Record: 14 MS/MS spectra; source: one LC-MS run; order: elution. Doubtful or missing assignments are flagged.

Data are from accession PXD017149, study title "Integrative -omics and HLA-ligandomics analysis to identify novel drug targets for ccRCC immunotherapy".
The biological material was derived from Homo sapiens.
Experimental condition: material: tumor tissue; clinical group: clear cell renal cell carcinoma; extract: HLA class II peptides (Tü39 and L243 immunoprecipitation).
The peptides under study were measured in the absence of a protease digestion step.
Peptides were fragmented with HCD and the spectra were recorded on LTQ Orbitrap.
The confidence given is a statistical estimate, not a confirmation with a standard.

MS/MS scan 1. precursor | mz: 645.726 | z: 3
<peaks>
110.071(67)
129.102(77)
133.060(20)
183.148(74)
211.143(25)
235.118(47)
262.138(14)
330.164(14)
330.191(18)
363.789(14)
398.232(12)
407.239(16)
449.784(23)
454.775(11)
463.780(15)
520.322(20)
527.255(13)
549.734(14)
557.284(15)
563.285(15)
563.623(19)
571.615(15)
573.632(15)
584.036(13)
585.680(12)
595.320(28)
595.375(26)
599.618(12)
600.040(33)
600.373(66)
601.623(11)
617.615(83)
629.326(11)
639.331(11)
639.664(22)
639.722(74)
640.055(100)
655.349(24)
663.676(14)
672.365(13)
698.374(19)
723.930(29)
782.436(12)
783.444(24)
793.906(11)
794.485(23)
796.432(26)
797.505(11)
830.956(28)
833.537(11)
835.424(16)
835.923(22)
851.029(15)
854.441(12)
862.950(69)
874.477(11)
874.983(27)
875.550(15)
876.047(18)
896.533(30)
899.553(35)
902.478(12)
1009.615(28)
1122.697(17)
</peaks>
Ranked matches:
1. HPLHSKIIIIKKGHAKD | 99%
Monoisotopic mass: 1934.1578 Da
Matched intensity: 43%
Source protein: Insulin-like growth factor-binding protein 3 (IGFBP3, P17936)
Order not shown by the fragments: H4-I7, G13-A15, K16-D17
Labelled peaks: 262.138 [y2 +KD], 527.255 [y5 +GHA], 655.349 [y6 +K], 783.444 [y7 +K], 896.533 [y8 +I], 1009.615 [y9 +I], 1122.697 [y10 +I], 794.485 [y14^2], 851.029 [y15^2 +L], 899.553 [y16^2 +P], 600.040 [y16^3], 235.118 [b2 +HP], 407.239 [b7^2], 463.780 [b8^2 +I], 520.322 [b9^2 +I], 330.191 [b3-H2O], 398.232 [b7-H2O^2], 454.775 [b8-H2O^2], 639.722 [precursor-H2O^3], 110.071 [H immonium], 600.373 [y16^3 M+1], 640.055 [precursor-H2O^3 M+1]

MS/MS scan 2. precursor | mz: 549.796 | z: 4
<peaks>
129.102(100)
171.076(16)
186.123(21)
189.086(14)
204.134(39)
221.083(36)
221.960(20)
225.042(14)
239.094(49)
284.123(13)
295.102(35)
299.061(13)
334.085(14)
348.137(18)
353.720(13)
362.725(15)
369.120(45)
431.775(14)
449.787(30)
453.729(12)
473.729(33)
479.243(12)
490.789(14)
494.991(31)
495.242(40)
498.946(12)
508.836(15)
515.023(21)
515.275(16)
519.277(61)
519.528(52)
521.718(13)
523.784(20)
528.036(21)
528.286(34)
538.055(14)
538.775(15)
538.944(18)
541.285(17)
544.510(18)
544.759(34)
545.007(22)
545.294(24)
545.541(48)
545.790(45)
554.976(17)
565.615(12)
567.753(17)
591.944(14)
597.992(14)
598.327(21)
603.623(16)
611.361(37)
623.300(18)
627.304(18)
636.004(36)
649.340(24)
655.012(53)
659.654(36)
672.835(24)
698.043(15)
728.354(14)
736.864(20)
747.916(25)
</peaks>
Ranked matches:
1. QRTPKIQVYSRHPAENGKS | 99%
Monoisotopic mass: 2195.1559 Da
Matched intensity: 27%
Source protein: Beta-2-microglobulin (B2M, P61769)
Order not shown by the fragments: Q1-K5, Y9-H12, P13-A14, K18-S19
Labelled peaks: 623.300 [y11^2], 672.835 [y12^2 +V], 736.864 [y13^2 +Q], 611.361 [b5], 362.725 [b6^2 +I], 747.916 [b12^2], 498.946 [b12^3], 554.976 [b14^3 +PA], 597.992 [b15^3 +E], 636.004 [b16^3 +N], 655.012 [b17^3 +G], 728.354 [y13-NH3^2], 353.720 [b6-H2O^2], 545.294 [precursor-H2O^4], 545.541 [precursor-NH3^4], 545.790 [precursor-NH3^4 M+1], 598.327 [b15^3 M+1]

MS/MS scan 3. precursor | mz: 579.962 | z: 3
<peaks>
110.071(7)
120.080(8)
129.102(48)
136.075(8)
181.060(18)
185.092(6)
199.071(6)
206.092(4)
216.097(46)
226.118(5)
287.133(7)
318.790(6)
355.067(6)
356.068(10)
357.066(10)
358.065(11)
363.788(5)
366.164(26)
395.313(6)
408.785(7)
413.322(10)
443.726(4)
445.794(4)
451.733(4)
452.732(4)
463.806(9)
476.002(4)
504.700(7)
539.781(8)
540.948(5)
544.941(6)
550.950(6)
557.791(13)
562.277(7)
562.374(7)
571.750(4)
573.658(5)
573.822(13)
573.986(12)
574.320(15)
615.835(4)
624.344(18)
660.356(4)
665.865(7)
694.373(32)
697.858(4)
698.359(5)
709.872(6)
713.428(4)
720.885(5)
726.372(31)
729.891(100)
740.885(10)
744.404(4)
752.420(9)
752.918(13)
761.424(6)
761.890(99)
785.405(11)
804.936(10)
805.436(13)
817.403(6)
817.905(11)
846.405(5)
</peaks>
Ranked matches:
1. SQAGM[Oxidation]TGYGRPRQIIS | 90%
Monoisotopic mass: 1736.8628 Da
Matched intensity: 52%
Source protein: Transgelin (TAGLN, Q01995)
Order not shown by the fragments: G7-R10, P11-S16
Labelled peaks: 713.428 [y6], 573.822 [y10^2], 624.344 [y11^2 +T], 697.858 [y12^2 +M[Oxidation]], 726.372 [y13^2 +G], 761.890 [y14^2 +A], 550.950 [y15^3 +Q], 216.097 [b2 +SQ], 287.133 [b3 +A], 615.835 [y11-NH3^2], 665.865 [y12-CH4SO^2], 694.373 [y13-CH4SO^2], 729.891 [y14-CH4SO^2], 817.403 [y15-NH3^2], 199.071 [b2-NH3], 136.075 [Y immonium], 574.320 [y10^2 M+1], 698.359 [y12^2 M+1], 817.905 [y15-NH3^2 M+1]

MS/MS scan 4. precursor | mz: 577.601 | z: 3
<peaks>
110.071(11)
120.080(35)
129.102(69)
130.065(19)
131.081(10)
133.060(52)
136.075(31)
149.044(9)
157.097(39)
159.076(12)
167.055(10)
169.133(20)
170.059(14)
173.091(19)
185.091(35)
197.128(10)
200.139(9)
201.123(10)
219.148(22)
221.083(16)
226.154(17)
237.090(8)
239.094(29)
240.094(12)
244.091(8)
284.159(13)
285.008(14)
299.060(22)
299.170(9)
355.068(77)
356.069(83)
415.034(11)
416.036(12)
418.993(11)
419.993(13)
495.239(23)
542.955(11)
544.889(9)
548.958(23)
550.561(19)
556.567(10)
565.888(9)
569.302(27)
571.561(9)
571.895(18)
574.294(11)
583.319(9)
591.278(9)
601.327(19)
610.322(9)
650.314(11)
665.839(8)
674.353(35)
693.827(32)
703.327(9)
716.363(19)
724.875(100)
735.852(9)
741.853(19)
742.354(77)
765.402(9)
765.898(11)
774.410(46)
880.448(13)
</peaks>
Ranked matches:
1. GTGGKSIYGEKFEDEN | 60%
Labelled peaks: 133.060 [y1 +N], 159.076 [b2 +GT], 601.327 [b7], 244.091 [y2-H2O], 583.319 [b7-H2O], 131.081 [a2], 120.080 [F immonium], 136.075 [Y immonium]

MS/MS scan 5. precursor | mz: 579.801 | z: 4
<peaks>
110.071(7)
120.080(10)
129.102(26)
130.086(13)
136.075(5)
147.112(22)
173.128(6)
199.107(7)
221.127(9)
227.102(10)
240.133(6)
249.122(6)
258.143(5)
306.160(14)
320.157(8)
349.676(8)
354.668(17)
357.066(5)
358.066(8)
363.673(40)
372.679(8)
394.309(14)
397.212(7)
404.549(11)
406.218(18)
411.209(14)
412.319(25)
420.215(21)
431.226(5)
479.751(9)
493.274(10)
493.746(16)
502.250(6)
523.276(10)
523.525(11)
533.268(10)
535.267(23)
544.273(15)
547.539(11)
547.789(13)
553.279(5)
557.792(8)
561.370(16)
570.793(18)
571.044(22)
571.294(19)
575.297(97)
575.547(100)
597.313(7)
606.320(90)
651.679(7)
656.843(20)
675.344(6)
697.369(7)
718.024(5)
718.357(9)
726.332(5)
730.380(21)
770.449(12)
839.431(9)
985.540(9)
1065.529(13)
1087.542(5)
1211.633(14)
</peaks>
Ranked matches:
1. EPHRHSIFTPETNPRAGLEK | 99%
Monoisotopic mass: 2315.1771 Da
Matched intensity: 70%
Source protein: Plasminogen (PLG, P00747)
Order not shown by the fragments: R4-S6, T12-N13, P14-E19
Labelled peaks: 147.112 [y1 +K], 770.449 [y7], 985.540 [y9 +TN], 493.274 [y9^2], 557.792 [y10^2 +E], 1211.633 [y11 +P], 606.320 [y11^2], 404.549 [y11^3], 656.843 [y12^2 +T], 730.380 [y13^2 +F], 651.679 [y17^3], 697.369 [y18^3 +H], 523.276 [y18^4], 547.539 [y19^4 +P], 227.102 [b2 +EP], 372.679 [b6^2], 553.279 [b9^2 +IFT], 129.102 [y1-H2O], 130.086 [y1-NH3], 258.143 [y2-H2O], 597.313 [y11-H2O^2], 502.250 [b4-H2O], 320.157 [b5-H2O^2], 363.673 [b6-H2O^2], 839.431 [b7-H2O], 420.215 [b7-H2O^2], 493.746 [b8-H2O^2], 1087.542 [b9-H2O], 544.273 [b9-H2O^2], 199.107 [a2], 575.297 [precursor-H2O^4], 575.547 [precursor-NH3^4], 221.127 [int FT-CO], 249.122 [int FT], 431.226 [int HRH], 110.071 [H immonium], 120.080 [F immonium], 523.525 [y18^4 M+1], 547.789 [y19^4 M+1]

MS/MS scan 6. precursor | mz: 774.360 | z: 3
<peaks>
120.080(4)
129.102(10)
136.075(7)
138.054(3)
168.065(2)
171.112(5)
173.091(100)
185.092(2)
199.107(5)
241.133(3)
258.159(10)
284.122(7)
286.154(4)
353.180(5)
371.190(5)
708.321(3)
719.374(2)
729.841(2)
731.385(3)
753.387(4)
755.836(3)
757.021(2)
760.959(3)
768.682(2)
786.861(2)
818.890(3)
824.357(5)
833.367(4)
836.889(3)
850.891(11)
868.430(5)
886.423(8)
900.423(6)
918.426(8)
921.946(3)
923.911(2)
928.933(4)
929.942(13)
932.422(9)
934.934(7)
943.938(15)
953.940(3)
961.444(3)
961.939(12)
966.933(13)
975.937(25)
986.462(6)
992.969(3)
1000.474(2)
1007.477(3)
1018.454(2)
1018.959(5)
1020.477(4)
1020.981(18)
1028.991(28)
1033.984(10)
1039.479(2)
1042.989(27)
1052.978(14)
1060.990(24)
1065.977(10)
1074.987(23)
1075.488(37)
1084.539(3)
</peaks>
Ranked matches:
1. WVPERAESRAM[Oxidation]ENQYSPTPG | 90%
Monoisotopic mass: 2320.0542 Da
Matched intensity: 51%
Source protein: Complement component C1q receptor (CD93, Q9NPY3)
Order not shown by the fragments: W1-V2, P3-E7, S8-E12, P17-T18, P19-G20
Labelled peaks: 173.091 [y2 +PG], 371.190 [y4 +PT], 1018.454 [y18^2], 286.154 [b2 +WV], 868.430 [b7], 729.841 [b12^2], 786.861 [b13^2 +N], 850.891 [b14^2 +Q], 932.422 [b15^2 +Y], 975.937 [b16^2 +S], 1074.987 [b18^2 +PT], 353.180 [y4-H2O], 986.462 [y18-CH4SO^2], 923.911 [b15-NH3^2], 966.933 [b16-H2O^2], 1065.977 [b18-H2O^2], 258.159 [a2], 768.682 [precursor-NH3^3], 171.112 [int PT-CO], 185.092 [int SP], 199.107 [int PT], 136.075 [Y immonium], 1018.959 [y18^2 M+1], 1075.488 [b18^2 M+1]

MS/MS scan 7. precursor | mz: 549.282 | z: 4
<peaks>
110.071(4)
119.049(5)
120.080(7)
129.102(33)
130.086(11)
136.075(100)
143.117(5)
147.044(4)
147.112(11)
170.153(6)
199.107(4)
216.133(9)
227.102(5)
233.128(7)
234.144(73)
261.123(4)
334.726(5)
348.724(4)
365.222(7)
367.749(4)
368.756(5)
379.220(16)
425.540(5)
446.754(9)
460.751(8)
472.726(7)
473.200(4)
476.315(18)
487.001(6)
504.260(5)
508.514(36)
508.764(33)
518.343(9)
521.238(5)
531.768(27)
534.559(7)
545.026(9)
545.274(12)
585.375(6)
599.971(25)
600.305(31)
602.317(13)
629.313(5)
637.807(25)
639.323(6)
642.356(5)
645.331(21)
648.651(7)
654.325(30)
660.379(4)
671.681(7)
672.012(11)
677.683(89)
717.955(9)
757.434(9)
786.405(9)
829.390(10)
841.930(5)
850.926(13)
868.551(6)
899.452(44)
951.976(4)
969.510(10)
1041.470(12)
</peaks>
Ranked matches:
1. YPEKRFVPDGNRISWDSK | 90%
Monoisotopic mass: 2193.0967 Da
Matched intensity: 61%
Source protein: Vascular endothelial growth factor receptor 2 (KDR, P35968)
Order not shown by the fragments: K4-V7, P8-D9, G10-D16
Labelled peaks: 147.112 [y1 +K], 234.144 [y2 +S], 531.768 [y9^2], 637.807 [y11^2 +PD], 425.540 [y11^3], 602.317 [y15^3], 645.331 [y16^3 +E], 677.683 [y17^3 +P], 508.514 [y17^4], 261.123 [b2 +YP], 460.751 [b7^2], 654.325 [b16^3], 129.102 [y1-H2O], 130.086 [y1-NH3], 216.133 [y2-H2O], 233.128 [a2], 545.026 [precursor-NH3^4], 199.107 [int PE-CO], 227.102 [int PE], 757.434 [int PEKRFV], 120.080 [F immonium], 136.075 [Y immonium], 508.764 [y17^4 M+1], 545.274 [precursor-NH3^4 M+1]

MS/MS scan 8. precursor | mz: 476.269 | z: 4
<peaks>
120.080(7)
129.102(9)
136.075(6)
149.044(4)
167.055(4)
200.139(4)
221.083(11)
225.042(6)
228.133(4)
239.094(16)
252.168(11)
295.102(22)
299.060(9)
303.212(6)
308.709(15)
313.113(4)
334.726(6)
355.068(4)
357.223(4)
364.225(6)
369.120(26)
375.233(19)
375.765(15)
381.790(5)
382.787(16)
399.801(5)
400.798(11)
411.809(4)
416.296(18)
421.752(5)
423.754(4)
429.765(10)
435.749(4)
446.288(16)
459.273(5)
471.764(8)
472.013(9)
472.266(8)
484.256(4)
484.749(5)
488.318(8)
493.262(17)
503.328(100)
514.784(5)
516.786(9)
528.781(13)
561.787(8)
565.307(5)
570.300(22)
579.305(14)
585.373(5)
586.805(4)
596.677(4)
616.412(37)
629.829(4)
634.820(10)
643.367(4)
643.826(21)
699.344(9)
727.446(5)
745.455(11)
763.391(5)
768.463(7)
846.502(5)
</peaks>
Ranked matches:
1. NPRKFNLDATELSIRK | 99%
Monoisotopic mass: 1901.0483 Da
Matched intensity: 59%
Source protein: Syntaxin-6 (STX6, O43752)
Order not shown by the fragments: P2-F5, N6-L7, R15-K16
Labelled peaks: 303.212 [y2 +RK], 416.296 [y3 +I], 503.328 [y4 +S], 252.168 [y4^2], 616.412 [y5 +L], 308.709 [y5^2], 745.455 [y6 +E], 846.502 [y7 +T], 423.754 [y7^2], 459.273 [y8^2 +A], 516.786 [y9^2 +D], 596.677 [y15^3], 643.367 [b5], 435.749 [b7^2 +NL], 493.262 [b8^2 +D], 528.781 [b9^2 +A], 579.305 [b10^2 +T], 643.826 [b11^2 +E], 129.102 [y1-H2O], 200.139 [y3-NH3^2], 727.446 [y6-H2O], 364.225 [y6-H2O^2], 484.256 [b8-H2O^2], 484.749 [b8-NH3^2], 570.300 [b10-H2O^2], 634.820 [b11-H2O^2], 471.764 [precursor-H2O^4], 472.013 [precursor-NH3^4], 228.133 [int NL], 357.223 [int SIR], 120.080 [F immonium], 472.266 [precursor-NH3^4 M+1]

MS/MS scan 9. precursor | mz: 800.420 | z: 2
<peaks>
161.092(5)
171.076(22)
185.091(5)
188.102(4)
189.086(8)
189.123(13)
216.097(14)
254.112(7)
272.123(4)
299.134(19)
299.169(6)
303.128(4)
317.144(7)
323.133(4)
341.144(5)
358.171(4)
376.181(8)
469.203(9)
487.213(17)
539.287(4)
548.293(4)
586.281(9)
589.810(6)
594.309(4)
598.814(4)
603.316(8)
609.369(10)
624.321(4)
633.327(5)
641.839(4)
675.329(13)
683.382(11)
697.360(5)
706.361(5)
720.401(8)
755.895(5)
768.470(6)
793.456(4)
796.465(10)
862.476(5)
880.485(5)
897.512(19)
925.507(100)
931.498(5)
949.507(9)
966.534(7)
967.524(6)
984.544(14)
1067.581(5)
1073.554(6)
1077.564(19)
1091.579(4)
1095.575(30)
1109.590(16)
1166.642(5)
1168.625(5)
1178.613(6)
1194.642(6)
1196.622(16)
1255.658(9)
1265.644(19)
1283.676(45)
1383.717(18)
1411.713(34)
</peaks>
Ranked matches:
1. STQPIRIEPSSSQVA | 99%
Monoisotopic mass: 1598.8264 Da
Matched intensity: 66%
Source protein: Basement membrane-specific heparan sulfate proteoglycan core protein (HSPG2, P98160)
Order not shown by the fragments: S1-T2, P4-I5, P9-S10, S12-Q13
Labelled peaks: 189.123 [y2 +VA], 675.329 [y7], 1073.554 [y10 +RIE], 189.086 [b2 +ST], 317.144 [b3 +Q], 683.382 [b6 +PIR], 796.465 [b7 +I], 925.507 [b8 +E], 1109.590 [b10 +PS], 1196.622 [b11 +S], 598.814 [b11^2], 1411.713 [b13 +SQ], 706.361 [b13^2], 755.895 [b14^2 +V], 299.169 [y3-H2O], 1168.625 [y11-H2O], 171.076 [b2-H2O], 299.134 [b3-H2O], 1091.579 [b10-H2O], 1178.613 [b11-H2O], 589.810 [b11-H2O^2], 1265.644 [b12-H2O], 633.327 [b12-H2O^2], 697.360 [b13-H2O^2], 161.092 [a2], 768.470 [a7], 897.512 [a8], 1383.717 [a13], 185.091 [int PS], 188.102 [int SQ-CO], 216.097 [int SQ], 254.112 [int PSS-H2O], 272.123 [int PSS], 303.128 [int SSQ], 487.213 [int PSSSQ], 586.281 [int PSSSQV], 609.369 [int PIRIE]

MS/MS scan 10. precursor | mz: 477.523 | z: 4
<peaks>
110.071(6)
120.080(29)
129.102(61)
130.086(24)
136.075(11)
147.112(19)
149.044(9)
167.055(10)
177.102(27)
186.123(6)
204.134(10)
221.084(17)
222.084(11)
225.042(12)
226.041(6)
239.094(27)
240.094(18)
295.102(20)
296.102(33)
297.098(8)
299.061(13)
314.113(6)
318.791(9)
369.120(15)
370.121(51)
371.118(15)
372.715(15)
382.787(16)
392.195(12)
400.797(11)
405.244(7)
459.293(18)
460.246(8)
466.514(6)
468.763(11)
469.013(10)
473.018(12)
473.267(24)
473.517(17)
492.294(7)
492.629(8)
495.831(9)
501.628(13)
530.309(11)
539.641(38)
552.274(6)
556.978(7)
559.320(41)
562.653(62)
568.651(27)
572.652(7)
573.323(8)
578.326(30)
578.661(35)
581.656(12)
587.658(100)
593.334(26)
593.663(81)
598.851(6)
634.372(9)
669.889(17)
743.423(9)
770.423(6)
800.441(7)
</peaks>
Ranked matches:
1. GFGRIGRLVTRAAFNSGK | 90%
Monoisotopic mass: 1906.0649 Da
Matched intensity: 40%
Source protein: Glyceraldehyde-3-phosphate dehydrogenase (GAPDH, P04406)
Order not shown by the fragments: G1-R7, L8-R11
Labelled peaks: 147.112 [y1 +K], 204.134 [y2 +G], 552.274 [y5 +FNS], 372.715 [b7^2], 405.244 [b11^3], 501.628 [b14^3 +AAF], 539.641 [b15^3 +N], 568.651 [b16^3 +S], 587.658 [b17^3 +G], 129.102 [y1-H2O], 130.086 [y1-NH3], 186.123 [y2-H2O], 573.323 [y11-H2O^2], 598.851 [b11-NH3^2], 634.372 [b12-NH3^2], 669.889 [b13-NH3^2], 743.423 [b14-NH3^2], 800.441 [b15-NH3^2], 177.102 [a2], 473.018 [precursor-H2O^4], 473.267 [precursor-NH3^4], 120.080 [F immonium], 473.517 [precursor-NH3^4 M+1]

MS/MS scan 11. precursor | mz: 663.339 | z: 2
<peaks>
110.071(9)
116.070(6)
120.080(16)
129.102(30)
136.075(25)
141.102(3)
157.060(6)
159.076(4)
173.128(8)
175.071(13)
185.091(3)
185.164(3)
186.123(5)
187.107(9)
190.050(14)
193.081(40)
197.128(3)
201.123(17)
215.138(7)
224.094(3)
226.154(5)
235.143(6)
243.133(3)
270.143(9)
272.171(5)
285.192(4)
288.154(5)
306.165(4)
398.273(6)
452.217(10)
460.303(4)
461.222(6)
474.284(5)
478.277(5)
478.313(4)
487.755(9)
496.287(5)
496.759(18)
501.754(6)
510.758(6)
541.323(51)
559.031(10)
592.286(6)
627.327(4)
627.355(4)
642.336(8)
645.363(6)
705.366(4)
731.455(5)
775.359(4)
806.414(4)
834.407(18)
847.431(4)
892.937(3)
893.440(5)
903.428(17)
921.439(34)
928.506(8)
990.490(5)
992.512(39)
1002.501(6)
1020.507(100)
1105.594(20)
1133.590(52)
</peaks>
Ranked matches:
1. TGNYRIESVLSS | 99%
Monoisotopic mass: 1324.6623 Da
Matched intensity: 61%
Source protein: Ganglioside GM2 activator (GM2A, P17900)
Order not shown by the fragments: T1-G2, N3-R5
Labelled peaks: 193.081 [y2 +SS], 306.165 [y3 +L], 159.076 [b2 +TG], 592.286 [b5 +NYR], 705.366 [b6 +I], 834.407 [b7 +E], 921.439 [b8 +S], 461.222 [b8^2], 1020.507 [b9 +V], 510.758 [b9^2], 1133.590 [b10 +L], 175.071 [y2-H2O], 288.154 [y3-H2O], 903.428 [b8-H2O], 452.217 [b8-H2O^2], 1002.501 [b9-H2O], 501.754 [b9-H2O^2], 806.414 [a7], 893.440 [a8], 992.512 [a9], 1105.594 [a10], 173.128 [int LS-CO], 187.107 [int SV], 201.123 [int LS], 215.138 [int IE-CO], 243.133 [int IE], 136.075 [Y immonium]

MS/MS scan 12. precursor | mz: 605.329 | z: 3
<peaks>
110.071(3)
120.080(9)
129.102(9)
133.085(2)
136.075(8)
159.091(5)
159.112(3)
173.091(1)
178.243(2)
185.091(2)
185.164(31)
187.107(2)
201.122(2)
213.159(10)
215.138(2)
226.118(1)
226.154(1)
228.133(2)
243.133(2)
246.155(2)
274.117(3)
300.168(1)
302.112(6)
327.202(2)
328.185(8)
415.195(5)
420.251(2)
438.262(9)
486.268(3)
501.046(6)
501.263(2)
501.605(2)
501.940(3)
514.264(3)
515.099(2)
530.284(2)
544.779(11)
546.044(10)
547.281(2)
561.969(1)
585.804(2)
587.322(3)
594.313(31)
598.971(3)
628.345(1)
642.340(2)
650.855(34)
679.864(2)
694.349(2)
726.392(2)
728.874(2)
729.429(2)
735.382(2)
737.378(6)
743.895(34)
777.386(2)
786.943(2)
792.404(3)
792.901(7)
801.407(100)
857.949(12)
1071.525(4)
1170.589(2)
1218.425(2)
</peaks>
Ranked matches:
1. VIDWLVSNQSVRNRQ | 99%
Monoisotopic mass: 1812.9595 Da
Matched intensity: 73%
Source protein: Pleckstrin (PLEK, P08567)
Order not shown by the fragments: N8-Q15
Labelled peaks: 501.263 [y8^2], 544.779 [y9^2 +S], 594.313 [y10^2 +V], 650.855 [y11^2 +L], 743.895 [y12^2 +W], 801.407 [y13^2 +D], 857.949 [y14^2 +I], 213.159 [b2 +VI], 328.185 [b3 +D], 514.264 [b4 +W], 1071.525 [y9-NH3], 1170.589 [y10-NH3], 585.804 [y10-NH3^2], 642.340 [y11-NH3^2], 735.382 [y12-NH3^2], 792.404 [y13-H2O^2], 792.901 [y13-NH3^2], 185.164 [a2], 486.268 [a4], 159.112 [int VS-CO], 187.107 [int VS], 274.117 [int DW-CO], 300.168 [int WL], 302.112 [int DW], 415.195 [int IDW], 159.091 [W immonium]

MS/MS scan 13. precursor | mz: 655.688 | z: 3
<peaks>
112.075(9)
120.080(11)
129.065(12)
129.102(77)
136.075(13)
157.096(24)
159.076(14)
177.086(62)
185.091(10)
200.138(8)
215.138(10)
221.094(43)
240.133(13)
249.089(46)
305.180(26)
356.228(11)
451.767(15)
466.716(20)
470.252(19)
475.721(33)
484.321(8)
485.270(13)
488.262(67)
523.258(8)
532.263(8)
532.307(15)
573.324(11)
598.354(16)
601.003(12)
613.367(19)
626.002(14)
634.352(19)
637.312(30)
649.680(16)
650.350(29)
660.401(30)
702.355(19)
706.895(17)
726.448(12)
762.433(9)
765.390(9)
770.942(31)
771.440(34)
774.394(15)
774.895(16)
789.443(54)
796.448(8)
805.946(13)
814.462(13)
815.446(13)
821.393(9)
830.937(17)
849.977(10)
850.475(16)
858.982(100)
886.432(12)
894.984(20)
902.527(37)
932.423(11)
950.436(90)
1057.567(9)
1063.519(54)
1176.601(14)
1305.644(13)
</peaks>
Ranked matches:
1. M[Oxidation]TPTRFAEIIEKNLKSA | 99%
Monoisotopic mass: 1964.0401 Da
Matched intensity: 65%
Source protein: Cytosol aminopeptidase (LAP3, P28838)
Order not shown by the fragments: M1-T2, P3-A7, S16-A17
Labelled peaks: 177.086 [y2 +SA], 305.180 [y3 +K], 532.307 [y5 +NL], 660.401 [y6 +K], 789.443 [y7 +E], 902.527 [y8 +I], 451.767 [y8^2], 858.982 [y15^2], 249.089 [b2 +M[Oxidation]T], 821.393 [b7], 950.436 [b8 +E], 475.721 [b8^2], 1063.519 [b9 +I], 532.263 [b9^2], 1176.601 [b10 +I], 1305.644 [b11 +E], 774.394 [b13^2 +KN], 830.937 [b14^2 +L], 894.984 [b15^2 +K], 159.076 [y2-H2O], 771.440 [y7-H2O], 849.977 [y15-H2O^2], 850.475 [y15-NH3^2], 185.091 [b2-CH4SO], 886.432 [b8-CH4SO], 932.423 [b8-H2O], 466.716 [b8-H2O^2], 523.258 [b9-H2O^2], 765.390 [b13-H2O^2], 221.094 [a2], 634.352 [precursor-CH4SO^3], 649.680 [precursor-H2O^3], 356.228 [int KNL], 484.321 [int KNLK], 485.270 [int IEKN], 702.355 [int PTRFAE], 120.080 [F immonium], 774.895 [b13^2 M+1]

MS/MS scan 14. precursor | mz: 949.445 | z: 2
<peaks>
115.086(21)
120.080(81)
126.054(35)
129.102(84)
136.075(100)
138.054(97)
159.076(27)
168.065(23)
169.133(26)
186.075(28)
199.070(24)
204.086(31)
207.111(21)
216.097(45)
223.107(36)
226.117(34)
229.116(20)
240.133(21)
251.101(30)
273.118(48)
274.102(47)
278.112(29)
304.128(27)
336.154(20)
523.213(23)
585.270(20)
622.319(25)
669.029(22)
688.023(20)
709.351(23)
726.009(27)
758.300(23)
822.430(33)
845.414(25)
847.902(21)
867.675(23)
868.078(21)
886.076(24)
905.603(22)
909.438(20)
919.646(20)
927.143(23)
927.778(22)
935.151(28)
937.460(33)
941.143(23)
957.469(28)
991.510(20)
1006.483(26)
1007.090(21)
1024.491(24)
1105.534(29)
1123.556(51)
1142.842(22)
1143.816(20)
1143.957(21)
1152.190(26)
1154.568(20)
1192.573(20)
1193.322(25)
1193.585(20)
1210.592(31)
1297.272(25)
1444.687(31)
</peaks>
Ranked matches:
1. KAASTYSIDSVSFSYNTG | 90%
Monoisotopic mass: 1896.8741 Da
Matched intensity: 34%
Source protein: Lysosome-associated membrane glycoprotein 2 (LAMP2, P13473)
Order not shown by the fragments: K1-Y6, F13-S14, Y15-G18
Labelled peaks: 622.319 [b6], 709.351 [b7 +S], 822.430 [b8 +I], 937.460 [b9 +D], 1024.491 [b10 +S], 1123.556 [b11 +V], 1210.592 [b12 +S], 1444.687 [b14 +FS], 159.076 [y2-H2O], 273.118 [y3-H2O], 274.102 [y3-NH3], 523.213 [y5-H2O], 758.300 [y7-NH3], 1006.483 [b10-H2O], 1192.573 [b12-H2O], 120.080 [F immonium], 136.075 [Y immonium], 1193.585 [b12-H2O M+1]